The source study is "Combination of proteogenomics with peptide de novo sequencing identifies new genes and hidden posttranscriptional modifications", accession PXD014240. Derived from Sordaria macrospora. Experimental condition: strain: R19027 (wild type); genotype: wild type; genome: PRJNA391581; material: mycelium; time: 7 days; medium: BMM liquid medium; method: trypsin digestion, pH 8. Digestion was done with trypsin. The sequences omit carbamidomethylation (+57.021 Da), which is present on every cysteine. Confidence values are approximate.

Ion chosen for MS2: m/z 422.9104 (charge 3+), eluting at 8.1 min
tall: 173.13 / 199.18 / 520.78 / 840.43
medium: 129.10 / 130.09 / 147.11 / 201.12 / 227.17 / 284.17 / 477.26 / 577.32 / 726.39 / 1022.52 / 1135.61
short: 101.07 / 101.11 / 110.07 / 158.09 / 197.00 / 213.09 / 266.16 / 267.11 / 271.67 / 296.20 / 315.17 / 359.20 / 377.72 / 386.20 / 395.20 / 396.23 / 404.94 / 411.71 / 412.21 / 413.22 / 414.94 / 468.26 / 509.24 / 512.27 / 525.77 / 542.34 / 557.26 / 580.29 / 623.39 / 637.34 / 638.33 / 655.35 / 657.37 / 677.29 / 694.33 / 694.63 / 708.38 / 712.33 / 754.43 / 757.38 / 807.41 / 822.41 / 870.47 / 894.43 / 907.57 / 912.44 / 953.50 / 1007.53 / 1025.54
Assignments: 147.11 = y1 +K, 284.17 = y2 +H, 413.22 = y3 +E, 655.35 = y5 +NK, 726.39 = y6 +A, 840.43 = y7 +N, 477.26 = y8++ +L, 520.78 = y9++ +S, 577.32 = y10++ +L, 227.17 = b2 +LL, 129.10 = y1-H2O, 130.09 = y1-NH3, 266.16 = y2-H2O, 395.20 = y3-H2O, 637.34 = y5-H2O, 638.33 = y5-NH3, 708.38 = y6-H2O, 411.71 = y7-H2O++, 412.21 = y7-NH3++, 512.27 = y9-NH3++, 1135.61 = y10-H2O, 296.20 = b3-H2O, 199.18 = a2, 173.13 = int LS-CO, 201.12 = int LS, 267.11 = int EH, 315.17 = int SLN, 386.20 = int SLNA, 509.24 = int NKEH, 101.11 = immonium K, 110.07 = immonium H
Leading candidate: LLSLNANKEHK (prob. 0.99)
Modified residues: none
Calculated monoisotopic mass: 1265.7092 Da
Source protein: Uncharacterized protein (SMACR_07216, A0A8S8ZRE8)
Observed mass: 1265.709 Da